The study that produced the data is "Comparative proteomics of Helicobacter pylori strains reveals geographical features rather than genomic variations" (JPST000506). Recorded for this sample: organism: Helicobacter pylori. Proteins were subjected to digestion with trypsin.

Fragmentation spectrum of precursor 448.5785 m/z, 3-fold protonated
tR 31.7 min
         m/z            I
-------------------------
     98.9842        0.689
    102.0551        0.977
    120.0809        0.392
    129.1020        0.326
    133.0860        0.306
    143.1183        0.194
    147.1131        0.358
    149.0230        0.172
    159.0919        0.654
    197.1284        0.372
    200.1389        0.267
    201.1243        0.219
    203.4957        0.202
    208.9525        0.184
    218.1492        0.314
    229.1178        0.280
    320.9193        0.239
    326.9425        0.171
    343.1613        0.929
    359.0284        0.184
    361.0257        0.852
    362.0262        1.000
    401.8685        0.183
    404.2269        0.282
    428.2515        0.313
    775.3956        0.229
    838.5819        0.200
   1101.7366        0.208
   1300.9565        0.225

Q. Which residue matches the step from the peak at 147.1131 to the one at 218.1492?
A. Gap of 71.0361 observed, consistent with residue mass 71.0371 for alanine (A).

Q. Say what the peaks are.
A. y1 +K (147.1131) | y2 +A (218.1492) | y3 +W (404.2269) | y6 +EIE (775.3956) | b2 +VE (229.1178) | b3 +N (343.1613) | y1-H2O (129.1020) | y2-H2O (200.1389) | a2 (201.1243) | immonium E (102.0551) | immonium W (159.0919)

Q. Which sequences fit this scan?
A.
1) VENILEIEWAK (very high, 99%)

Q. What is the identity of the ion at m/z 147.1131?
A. That's y1 at m/z 147.1131, in other words the last residue (K), charge 1+.

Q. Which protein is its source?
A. Glycine--tRNA ligase alpha subunit (glyQ, P56453, Helicobacter pylori), residues 172 to 182.

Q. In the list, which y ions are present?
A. y1, y2, y3 and y6.